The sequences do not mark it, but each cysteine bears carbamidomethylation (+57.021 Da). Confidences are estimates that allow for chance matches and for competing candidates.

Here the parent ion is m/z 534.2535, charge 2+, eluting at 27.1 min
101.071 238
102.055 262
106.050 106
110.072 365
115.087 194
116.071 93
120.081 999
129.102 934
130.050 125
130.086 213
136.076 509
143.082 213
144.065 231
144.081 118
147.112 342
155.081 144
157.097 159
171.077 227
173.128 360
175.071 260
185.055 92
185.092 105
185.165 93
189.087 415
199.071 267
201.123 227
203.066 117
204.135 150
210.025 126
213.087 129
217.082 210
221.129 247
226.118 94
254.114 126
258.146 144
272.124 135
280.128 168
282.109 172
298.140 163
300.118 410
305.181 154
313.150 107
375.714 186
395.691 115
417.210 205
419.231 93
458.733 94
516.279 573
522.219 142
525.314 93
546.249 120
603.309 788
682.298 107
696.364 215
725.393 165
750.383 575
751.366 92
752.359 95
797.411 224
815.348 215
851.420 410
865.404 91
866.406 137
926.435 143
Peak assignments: y1 = 147.112, y2 = 204.135, y3 = 305.181, y4 = 419.231, y5 = 516.279, y6 = 603.309, y7 = 750.383, y8 = 851.420, b2 = 217.082, y1-H2O = 129.102, y1-NH3 = 130.086, y8-H2O 2+ = 417.210, b2-H2O = 199.071, b3-H2O = 300.118, a2 = 189.087, internal-PNT = 313.150, immonium F = 120.081
Assignment: DTTFSPNTGK, probability 99%
Molecular formula: C45H70N12O18 | Mass error: -0.6 ppm | Bond coverage: 8 of 9 | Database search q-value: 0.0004 | From protein: Non-selective voltage-gated ion channel VDAC2 (VDAC2, P45880) | Protein positions: 111-120 | Species: Homo sapiens | Cleavage: one end was not made by the enzyme

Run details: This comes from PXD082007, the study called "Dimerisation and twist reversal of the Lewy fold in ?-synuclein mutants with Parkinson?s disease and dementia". Taxon: Homo sapiens. Sample conditions: material: brain; extract: sarkosyl-insoluble fraction; method: label-free LC-MS/MS, Q Exactive Plus. Protein cleavage by trypsin. Fragmentation mode: HCD.